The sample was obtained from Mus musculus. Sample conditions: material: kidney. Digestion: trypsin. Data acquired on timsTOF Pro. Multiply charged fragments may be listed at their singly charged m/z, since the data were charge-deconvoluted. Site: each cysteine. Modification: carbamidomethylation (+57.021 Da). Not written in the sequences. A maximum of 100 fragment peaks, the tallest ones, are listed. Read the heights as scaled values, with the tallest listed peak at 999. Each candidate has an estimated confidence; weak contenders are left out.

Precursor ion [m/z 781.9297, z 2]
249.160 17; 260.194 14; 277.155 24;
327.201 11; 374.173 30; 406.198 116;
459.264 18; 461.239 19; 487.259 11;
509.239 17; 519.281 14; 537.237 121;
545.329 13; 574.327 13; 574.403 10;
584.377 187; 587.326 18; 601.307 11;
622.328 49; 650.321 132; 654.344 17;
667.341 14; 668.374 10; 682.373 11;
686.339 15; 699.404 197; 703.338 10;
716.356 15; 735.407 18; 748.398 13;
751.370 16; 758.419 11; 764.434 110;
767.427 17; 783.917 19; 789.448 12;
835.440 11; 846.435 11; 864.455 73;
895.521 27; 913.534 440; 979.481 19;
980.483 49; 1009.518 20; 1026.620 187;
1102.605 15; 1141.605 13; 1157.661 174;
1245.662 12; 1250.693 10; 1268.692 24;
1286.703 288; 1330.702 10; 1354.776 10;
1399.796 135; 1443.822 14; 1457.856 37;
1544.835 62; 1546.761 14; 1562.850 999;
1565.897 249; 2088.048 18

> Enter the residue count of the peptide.
12 residues.

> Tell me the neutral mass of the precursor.
Applying (m/z − 1.00728) × 2 yields 1561.845 Da.

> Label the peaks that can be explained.
249.160: a2; 260.194: y2; 277.155: b2; 374.173: internal-LEM; 406.198: b3; 459.264: internal-MLK[+86.0368]; 487.259: internal-LEML; 509.239: a4; 537.237: b4; 584.377: y5; 622.328: a5; 650.321: b5; 682.373: y6-NH3; 699.404: y6; 846.435: b6-H2O; 864.455: b6; 895.521: y7-H2O; 913.534: y7; 979.481: b7; 1026.620: y8; 1157.661: y9; 1268.692: y10-H2O; 1286.703: y10; 1399.796: y11; 1562.850: precursor

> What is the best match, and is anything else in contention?
  YLEMLK[+86.0368]DPNIIK - 90%